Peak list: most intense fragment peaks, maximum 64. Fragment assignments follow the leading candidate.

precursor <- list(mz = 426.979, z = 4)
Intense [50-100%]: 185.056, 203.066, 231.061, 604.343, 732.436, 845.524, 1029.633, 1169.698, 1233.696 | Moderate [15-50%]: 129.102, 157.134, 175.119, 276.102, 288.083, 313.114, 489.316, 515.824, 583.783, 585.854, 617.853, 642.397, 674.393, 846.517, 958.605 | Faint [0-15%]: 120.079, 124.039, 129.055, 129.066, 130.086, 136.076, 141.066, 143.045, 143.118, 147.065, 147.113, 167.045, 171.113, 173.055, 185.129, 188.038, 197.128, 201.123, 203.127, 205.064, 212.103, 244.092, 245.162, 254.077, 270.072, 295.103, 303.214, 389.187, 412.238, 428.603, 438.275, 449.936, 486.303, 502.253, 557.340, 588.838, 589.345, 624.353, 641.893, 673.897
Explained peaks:
m/z 129.066: GA internal
m/z 143.118: LG-CO internal
m/z 157.134: AL-CO internal
m/z 171.113: LG internal
m/z 173.055: DG internal
m/z 175.119: y1
m/z 185.129: AL internal
m/z 203.066: a2
m/z 205.064: GM[Oxidation] internal
m/z 231.061: b2
m/z 244.092: DGA internal
m/z 245.162: y4++
m/z 270.072: b3-H2O
m/z 276.102: GM[Oxidation]A internal
m/z 288.083: b3
m/z 303.214: y2
m/z 389.187: ALGM[Oxidation] internal
m/z 489.316: y4
m/z 588.838: y10++
m/z 604.343: y5
m/z 641.893: y12-CH4SO++
m/z 673.897: y12++
m/z 732.436: y6
m/z 845.524: y7
m/z 958.605: y8
m/z 1029.633: y9
m/z 1169.698: y11-CH4SO
m/z 1233.696: y11
Best candidate: DDGALGM[Oxidation]ALLKDSVKR [0.99]
Calculated monoisotopic mass: 1703.8876 Da
Cleavages seen: 13 of 15
Protein match: Gamma interferon inducible lysosomal thiol reductase (SMACR_07058, A0A8S8ZDU8)
Residues: 286-301
Taxon: Sordaria macrospora
Measured neutral mass: 1703.887 Da
Stretches of unproven order: S13-V14

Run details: The origin of the sample is Sordaria macrospora. Experimental condition: strain: R19027 (wild type); genotype: wild type; genome: PRJNA391581; material: mycelium; time: 7 days; medium: BMM liquid medium; method: trypsin digestion, pH 8. enzyme=trypsin.